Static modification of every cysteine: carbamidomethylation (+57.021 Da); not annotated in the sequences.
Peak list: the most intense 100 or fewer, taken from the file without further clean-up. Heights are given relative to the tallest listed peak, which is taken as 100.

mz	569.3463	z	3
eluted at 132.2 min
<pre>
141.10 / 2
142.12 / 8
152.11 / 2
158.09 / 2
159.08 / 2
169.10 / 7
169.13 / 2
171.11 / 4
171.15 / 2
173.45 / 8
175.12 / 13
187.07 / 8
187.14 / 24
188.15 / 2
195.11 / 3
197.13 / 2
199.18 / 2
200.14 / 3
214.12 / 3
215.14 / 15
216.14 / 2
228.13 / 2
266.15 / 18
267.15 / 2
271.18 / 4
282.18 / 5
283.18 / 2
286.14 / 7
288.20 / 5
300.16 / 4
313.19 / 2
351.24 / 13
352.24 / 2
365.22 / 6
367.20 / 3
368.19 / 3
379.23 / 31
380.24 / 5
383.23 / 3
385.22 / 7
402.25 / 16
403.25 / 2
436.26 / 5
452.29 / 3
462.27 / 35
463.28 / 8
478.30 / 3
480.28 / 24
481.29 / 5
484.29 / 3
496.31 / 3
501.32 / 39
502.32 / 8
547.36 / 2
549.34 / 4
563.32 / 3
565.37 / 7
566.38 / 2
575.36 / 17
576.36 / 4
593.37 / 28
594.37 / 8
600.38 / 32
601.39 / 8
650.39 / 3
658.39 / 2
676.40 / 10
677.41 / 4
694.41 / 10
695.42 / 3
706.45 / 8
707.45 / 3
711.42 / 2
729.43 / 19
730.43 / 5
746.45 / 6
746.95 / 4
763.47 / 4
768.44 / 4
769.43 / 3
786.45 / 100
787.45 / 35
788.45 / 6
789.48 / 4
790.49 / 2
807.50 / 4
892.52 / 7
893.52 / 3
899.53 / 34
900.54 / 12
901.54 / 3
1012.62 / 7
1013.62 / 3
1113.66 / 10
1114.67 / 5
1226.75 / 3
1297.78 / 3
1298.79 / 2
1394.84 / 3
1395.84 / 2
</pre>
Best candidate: ITPPAITIIGEVVNLR (confidence 0.99)
Modified residues: none
Chemical formula: C78H136N20O22
Matched intensity: 89%
Fragment ions: [(175.12, "y1"), (288.20, "y2"), (402.25, "y3"), (501.32, "y4"), (600.38, "y5"), (729.43, "y6"), (365.22, "y6++"), (786.45, "y7"), (899.53, "y8"), (1012.62, "y9"), (1113.66, "y10"), (1226.75, "y11"), (1297.78, "y12"), (1394.84, "y13"), (746.45, "y14++"), (215.14, "b2"), (480.28, "b5"), (593.37, "b6"), (694.41, "b7"), (807.50, "b8"), (158.09, "y1-NH3"), (271.18, "y2-NH3"), (385.22, "y3-NH3"), (484.29, "y4-NH3"), (711.42, "y6-H2O"), (768.44, "y7-H2O"), (769.43, "y7-NH3"), (197.13, "b2-H2O"), (462.27, "b5-H2O"), (575.36, "b6-H2O"), (676.40, "b7-H2O"), (789.48, "b8-H2O"), (187.14, "a2"), (452.29, "a5"), (565.37, "a6"), (141.10, "internal-PA-CO"), (159.08, "internal-GE-CO"), (169.10, "internal-PA"), (171.11, "internal-IG"), (187.07, "internal-GE"), (195.11, "internal-PP"), (200.14, "internal-NL-CO"), (214.12, "internal-VN"), (228.13, "internal-NL"), (266.15, "internal-PPA"), (282.18, "internal-PAI"), (286.14, "internal-GEV"), (300.16, "internal-IGE"), (313.19, "internal-VVN"), (367.20, "internal-TPPA"), (379.23, "internal-PPAI"), (383.23, "internal-PAIT"), (496.31, "internal-PAITI"), (188.15, "a2 M+1"), (216.14, "b2 M+1"), (267.15, "internal-PPA M+1"), (380.24, "internal-PPAI M+1"), (403.25, "y3 M+1"), (463.28, "b5-H2O M+1"), (481.29, "b5 M+1"), (502.32, "y4 M+1"), (566.38, "a6 M+1"), (576.36, "b6-H2O M+1"), (594.37, "b6 M+1"), (601.39, "y5 M+1"), (677.41, "b7-H2O M+1"), (695.42, "b7 M+1"), (730.43, "y6 M+1"), (746.95, "y14++ M+1"), (787.45, "y7 M+1"), (788.45, "y7 M+2"), (790.49, "b8-H2O M+1"), (900.54, "y8 M+1"), (901.54, "y8 M+2"), (1013.62, "y9 M+1"), (1114.67, "y10 M+1"), (1298.79, "y12 M+1"), (1395.84, "y13 M+1")]

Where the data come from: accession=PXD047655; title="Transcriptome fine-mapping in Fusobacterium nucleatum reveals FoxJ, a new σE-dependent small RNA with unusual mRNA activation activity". Origin (species): Fusobacterium nucleatum subsp. nucleatum ATCC 23726. The sample: strain: ATCC 23726; material: cells; genome: NZ_CP028109.1. The digest was prepared with trypsin. Peptides were fragmented with HCD and the spectra were recorded on Orbitrap Fusion.